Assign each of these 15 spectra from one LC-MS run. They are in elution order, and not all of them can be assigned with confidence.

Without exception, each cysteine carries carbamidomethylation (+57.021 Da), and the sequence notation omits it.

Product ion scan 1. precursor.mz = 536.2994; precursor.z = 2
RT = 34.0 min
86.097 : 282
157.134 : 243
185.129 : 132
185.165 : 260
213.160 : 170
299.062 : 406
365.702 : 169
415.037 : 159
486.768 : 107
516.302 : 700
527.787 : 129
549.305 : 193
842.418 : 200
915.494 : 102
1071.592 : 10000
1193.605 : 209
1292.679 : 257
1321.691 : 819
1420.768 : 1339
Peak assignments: 86.10 Imm-L/I, 185.17 a2, 213.16 b2, 365.70 y6++, 486.77 y8++, 516.30 y4, 527.79 precursor-NH3++, 842.42 y7-NH3, 1071.59 precursor
Shortlist:
* VLEVDRQGR (0.90)
PTMs: none
Formula: C44H78N16O15

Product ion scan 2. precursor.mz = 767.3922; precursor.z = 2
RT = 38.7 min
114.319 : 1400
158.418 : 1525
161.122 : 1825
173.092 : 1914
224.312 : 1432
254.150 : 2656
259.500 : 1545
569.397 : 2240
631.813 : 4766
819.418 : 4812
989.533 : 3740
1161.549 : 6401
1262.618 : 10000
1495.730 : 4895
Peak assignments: 173.09 b2, 254.15 b3-H2O, 631.81 y12++, 819.42 y7, 989.53 y9, 1262.62 y12
Shortlist:
* ATVTGDGLSQEAKEK (0.90)
PTMs: none
Formula: C63H108N18O26

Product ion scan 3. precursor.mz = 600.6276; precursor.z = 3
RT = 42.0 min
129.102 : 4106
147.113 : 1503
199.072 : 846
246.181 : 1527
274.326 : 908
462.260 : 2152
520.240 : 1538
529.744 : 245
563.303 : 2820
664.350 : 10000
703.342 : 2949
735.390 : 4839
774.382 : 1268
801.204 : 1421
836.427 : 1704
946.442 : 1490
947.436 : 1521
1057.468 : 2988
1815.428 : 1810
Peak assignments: 129.10 y1-H2O, 147.11 y1, 246.18 y2, 462.26 y4, 563.30 y5, 664.35 y6, 703.34 b7-H2O, 735.39 y7, 774.38 b8-H2O
Shortlist:
* EGSVKGYAGDTATTSEVK (0.90)
PTMs: none
Formula: C75H122N20O31

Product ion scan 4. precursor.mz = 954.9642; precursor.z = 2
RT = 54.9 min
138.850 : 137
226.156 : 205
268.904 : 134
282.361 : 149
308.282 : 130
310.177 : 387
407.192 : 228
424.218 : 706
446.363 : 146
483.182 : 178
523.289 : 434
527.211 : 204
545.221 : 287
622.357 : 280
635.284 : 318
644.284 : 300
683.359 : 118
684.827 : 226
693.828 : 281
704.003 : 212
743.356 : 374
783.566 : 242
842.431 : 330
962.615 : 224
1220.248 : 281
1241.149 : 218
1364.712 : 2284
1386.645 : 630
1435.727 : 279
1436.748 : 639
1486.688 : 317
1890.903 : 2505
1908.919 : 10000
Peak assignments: 310.18 y2, 407.19 y3-NH3, 424.22 y3, 523.29 y4, 527.21 b6-H2O, 545.22 b6, 622.36 y5, 635.28 b13-H2O++, 644.28 b13++, 684.83 b14-H2O++, 693.83 b14++, 743.36 b15++, 1364.71 y12, 1386.65 b14, 1435.73 y13, 1908.92 precursor
Shortlist:
* EGTGEAPKDSDTVVVNYK (0.90)
PTMs: none
Formula: C81H129N21O32

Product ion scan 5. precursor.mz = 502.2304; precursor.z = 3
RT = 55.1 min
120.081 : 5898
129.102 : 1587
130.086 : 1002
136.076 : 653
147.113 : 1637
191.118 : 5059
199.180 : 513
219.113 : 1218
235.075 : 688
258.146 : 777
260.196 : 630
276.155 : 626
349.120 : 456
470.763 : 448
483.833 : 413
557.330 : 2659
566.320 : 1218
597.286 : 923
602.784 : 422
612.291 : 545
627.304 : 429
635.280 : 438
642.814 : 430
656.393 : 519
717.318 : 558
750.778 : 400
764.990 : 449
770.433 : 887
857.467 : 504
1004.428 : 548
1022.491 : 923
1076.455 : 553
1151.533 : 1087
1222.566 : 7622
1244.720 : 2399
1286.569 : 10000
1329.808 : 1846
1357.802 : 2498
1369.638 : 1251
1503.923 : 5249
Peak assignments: 120.08 Imm-F, 129.10 y1-H2O, 130.09 y1-NH3, 136.08 Imm-Y, 147.11 y1, 191.12 a2, 219.11 b2, 258.15 y2-H2O, 276.16 y2, 597.29 y5, 635.28 y11-NH3++, 717.32 y12++, 1022.49 y9-CH4SO, 1151.53 y10-CH4SO, 1222.57 y11-CH4SO, 1286.57 y11, 1369.64 y12-CH4SO
Shortlist:
* AFAEM(+15.99)RADGTYEK (0.90)
PTMs: oxidation on M5
Formula: C64H97N17O23S

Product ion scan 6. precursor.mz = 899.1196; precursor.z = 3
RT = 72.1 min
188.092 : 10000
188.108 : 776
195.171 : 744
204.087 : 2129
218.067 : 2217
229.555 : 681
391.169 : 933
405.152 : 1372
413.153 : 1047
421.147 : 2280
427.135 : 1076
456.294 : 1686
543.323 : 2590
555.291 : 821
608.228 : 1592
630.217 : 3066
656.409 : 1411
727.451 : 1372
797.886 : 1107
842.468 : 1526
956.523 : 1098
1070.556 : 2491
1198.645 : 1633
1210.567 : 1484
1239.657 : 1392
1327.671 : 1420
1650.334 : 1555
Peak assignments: 456.29 y4, 543.32 y5, 656.41 y6, 727.45 y7, 842.47 y8, 956.52 y9, 1070.56 y10, 1239.66 b12, 1327.67 y12
Shortlist:
* ASTPAQRQQASLEEQNNDALSPAIR (0.90)
PTMs: none
Formula: C110H183N37O42

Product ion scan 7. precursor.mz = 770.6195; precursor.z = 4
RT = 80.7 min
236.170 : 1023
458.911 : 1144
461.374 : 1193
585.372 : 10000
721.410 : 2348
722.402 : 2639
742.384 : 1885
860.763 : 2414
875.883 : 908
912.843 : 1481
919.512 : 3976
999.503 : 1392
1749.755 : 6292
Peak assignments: 721.41 y7, 919.51 y9, 1749.76 b15
Shortlist:
* TKDNEWAVYTHDSSDPAATAPTTASTTLK (0.60)

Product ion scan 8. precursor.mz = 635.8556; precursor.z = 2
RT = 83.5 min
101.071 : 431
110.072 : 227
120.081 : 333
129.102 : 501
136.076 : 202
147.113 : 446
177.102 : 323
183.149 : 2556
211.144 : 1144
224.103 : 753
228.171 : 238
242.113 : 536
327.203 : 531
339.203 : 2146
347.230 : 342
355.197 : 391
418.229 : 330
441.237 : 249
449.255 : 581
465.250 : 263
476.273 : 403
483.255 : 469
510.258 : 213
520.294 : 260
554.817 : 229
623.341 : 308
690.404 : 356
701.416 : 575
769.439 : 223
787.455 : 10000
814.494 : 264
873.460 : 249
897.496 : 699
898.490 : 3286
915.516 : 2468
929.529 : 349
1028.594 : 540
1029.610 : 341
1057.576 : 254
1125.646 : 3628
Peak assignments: 101.07 Imm-Q, 129.10 y1-H2O, 147.11 y1, 418.23 y4, 520.29 y10-H2O++, 701.42 y7, 814.49 y8, 929.53 y9, 1057.58 y10
Shortlist:
* VNQDLGLLAAEK (0.90)
PTMs: none
Formula: C55H95N15O19
Likely co-fragmented peptide: GSPIQPTLESLK (2+), giving 242.11 b3, 347.23 y3, 355.20 b4, 476.27 y4, 483.26 b5, 690.40 y6, 787.46 y7, 915.52 y8, 1028.59 y9, 1125.65 y10

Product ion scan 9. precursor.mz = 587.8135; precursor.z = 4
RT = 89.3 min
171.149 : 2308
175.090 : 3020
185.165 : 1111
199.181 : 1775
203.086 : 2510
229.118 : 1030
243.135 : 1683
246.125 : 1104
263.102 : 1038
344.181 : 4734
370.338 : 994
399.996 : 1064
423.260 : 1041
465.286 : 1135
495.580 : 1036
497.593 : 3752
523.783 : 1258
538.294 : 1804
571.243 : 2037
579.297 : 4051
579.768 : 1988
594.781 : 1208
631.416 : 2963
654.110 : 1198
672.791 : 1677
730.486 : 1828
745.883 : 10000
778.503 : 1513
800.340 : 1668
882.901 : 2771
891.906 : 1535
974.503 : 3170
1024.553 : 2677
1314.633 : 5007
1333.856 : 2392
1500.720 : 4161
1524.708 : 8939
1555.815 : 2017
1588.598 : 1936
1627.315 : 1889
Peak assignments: 175.09 a2, 203.09 b2, 631.42 y6, 730.49 y7, 974.50 y17++
Shortlist:
* AMVVDQFRDQEGEIVTGVVKK (0.60)

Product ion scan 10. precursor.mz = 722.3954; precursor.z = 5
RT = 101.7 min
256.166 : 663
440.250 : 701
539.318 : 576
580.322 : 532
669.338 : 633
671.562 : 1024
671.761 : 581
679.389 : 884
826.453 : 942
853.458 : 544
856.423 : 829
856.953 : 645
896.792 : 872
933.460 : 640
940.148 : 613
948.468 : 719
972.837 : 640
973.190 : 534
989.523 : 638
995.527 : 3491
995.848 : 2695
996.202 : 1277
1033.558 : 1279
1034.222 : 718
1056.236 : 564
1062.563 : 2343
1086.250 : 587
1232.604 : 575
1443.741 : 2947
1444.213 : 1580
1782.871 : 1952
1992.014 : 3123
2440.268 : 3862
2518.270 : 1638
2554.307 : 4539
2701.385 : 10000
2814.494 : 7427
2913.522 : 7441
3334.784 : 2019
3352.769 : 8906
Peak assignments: 256.17 b3, 440.25 internal PASLA, 539.32 internal PASLAV, 995.53 y27+++, 2440.27 y22, 2554.31 y23, 2701.39 y24, 2814.49 y25, 2913.52 y26, 3334.78 y31-H2O, 3352.77 y31
Shortlist:
* IAAPASLAVLFNPTRNEAYVTHRQAGQVSVIDAK (0.60)

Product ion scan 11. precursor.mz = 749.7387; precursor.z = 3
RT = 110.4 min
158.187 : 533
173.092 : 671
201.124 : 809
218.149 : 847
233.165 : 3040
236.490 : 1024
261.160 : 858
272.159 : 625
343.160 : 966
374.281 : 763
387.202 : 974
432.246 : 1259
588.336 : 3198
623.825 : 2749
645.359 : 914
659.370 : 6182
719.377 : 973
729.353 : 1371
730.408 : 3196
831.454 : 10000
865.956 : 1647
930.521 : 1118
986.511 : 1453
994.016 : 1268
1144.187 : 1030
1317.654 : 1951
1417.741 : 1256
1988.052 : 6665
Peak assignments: 173.09 internal TA, 201.12 y2-NH3, 218.15 y2, 233.17 a2, 261.16 b2, 272.16 internal IGT, 343.16 internal AGVD, 387.20 b4-H2O, 432.25 y4, 588.34 y6, 623.83 b12++, 659.37 y7, 730.41 y8, 831.45 y9, 930.52 y10, 994.02 y21++, 1317.65 b13
Shortlist:
* LFGSIGTRDIADAVTAAGVDVAK (0.90)
PTMs: none
Formula: C98H163N27O33

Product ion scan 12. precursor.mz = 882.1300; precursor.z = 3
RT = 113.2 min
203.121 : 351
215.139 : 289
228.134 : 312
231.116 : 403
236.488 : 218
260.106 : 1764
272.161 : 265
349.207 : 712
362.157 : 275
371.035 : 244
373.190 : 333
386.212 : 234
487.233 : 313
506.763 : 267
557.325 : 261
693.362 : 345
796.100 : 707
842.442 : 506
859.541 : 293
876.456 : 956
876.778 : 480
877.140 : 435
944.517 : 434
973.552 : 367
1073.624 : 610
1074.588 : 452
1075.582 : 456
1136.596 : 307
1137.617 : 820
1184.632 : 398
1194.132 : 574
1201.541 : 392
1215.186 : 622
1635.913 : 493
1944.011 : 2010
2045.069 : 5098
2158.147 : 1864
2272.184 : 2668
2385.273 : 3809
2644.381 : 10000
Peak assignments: 215.14 internal IT, 228.13 internal LN, 260.11 b2, 272.16 internal ITG, 349.21 y3, 373.19 b3, 487.23 b4, 876.46 precursor-NH3+++, 1136.60 y20++, 1184.63 y21-NH3++, 1944.01 y17, 2045.07 y18, 2158.15 y19, 2272.18 y20, 2385.27 y21, 2644.38 precursor
Shortlist:
* MQLNITGHNVEITEALREFVTTK (0.90)
PTMs: none
Formula: C115H190N32O37S

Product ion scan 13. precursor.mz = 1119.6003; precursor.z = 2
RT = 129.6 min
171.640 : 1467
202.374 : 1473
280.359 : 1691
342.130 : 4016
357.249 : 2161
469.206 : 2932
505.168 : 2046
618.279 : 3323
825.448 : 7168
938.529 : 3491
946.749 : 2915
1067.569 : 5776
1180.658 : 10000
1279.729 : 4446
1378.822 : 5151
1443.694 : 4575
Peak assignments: 342.13 internal PED, 357.25 y3, 469.21 internal PANAD, 618.28 internal PEDIY, 825.45 y8, 938.53 y9, 1067.57 y10, 1180.66 y11, 1279.73 y12
Shortlist:
* ELPEDIYVVIEIPANADPIK (0.90)
PTMs: none
Formula: C103H164N22O33

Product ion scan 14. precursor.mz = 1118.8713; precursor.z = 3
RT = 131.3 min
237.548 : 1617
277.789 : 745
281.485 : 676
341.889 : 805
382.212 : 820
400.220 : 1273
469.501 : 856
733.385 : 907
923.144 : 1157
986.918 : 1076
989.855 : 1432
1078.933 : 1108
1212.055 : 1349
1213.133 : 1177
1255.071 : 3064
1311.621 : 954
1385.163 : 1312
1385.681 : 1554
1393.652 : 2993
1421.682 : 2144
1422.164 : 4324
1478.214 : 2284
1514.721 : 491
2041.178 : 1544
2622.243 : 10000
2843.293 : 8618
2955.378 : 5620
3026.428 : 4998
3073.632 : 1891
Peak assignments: 382.21 b5-H2O, 400.22 b5, 733.39 b8, 1255.07 y22++, 1311.62 y23++, 1421.68 y25++, 1478.21 y26++, 2622.24 y23, 2955.38 y26, 3026.43 b28
Shortlist:
* ASAVALGYLSDEEFDAWVRPELMVGSMTPGR (0.60)

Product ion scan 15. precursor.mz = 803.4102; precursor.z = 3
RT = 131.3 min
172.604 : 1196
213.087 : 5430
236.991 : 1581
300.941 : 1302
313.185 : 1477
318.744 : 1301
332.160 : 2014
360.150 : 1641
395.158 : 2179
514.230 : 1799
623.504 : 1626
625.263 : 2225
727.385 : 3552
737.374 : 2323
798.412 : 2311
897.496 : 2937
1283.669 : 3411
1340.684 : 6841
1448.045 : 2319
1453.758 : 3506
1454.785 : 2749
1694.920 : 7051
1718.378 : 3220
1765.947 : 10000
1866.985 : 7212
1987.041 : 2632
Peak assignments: 213.09 internal PD, 313.19 internal AAAV, 395.16 b4, 625.26 b6-H2O, 727.39 y13++, 798.41 y6, 897.50 y7, 1283.67 y11, 1340.68 y12, 1453.76 y13, 1694.92 y16, 1765.95 y17, 1866.99 y18
Shortlist:
* (-17.03)-QAPDFTAAAVLGSGEIVDKFNFK (0.90)
PTMs: cyclisation to pyroglutamate on the N-terminus
Formula: C111H166N26O34

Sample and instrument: Source species: Salmonella enterica subsp. enterica serovar Typhimurium str. 14028S. Sample details: strain: 14028s (NCTC 12023); genotype: wild type; material: whole cell lysate; treatment: growth temperature 20 °C; medium: LB medium. The protease here was trypsin. The mass spectrometer used for acquisition was Q Exactive.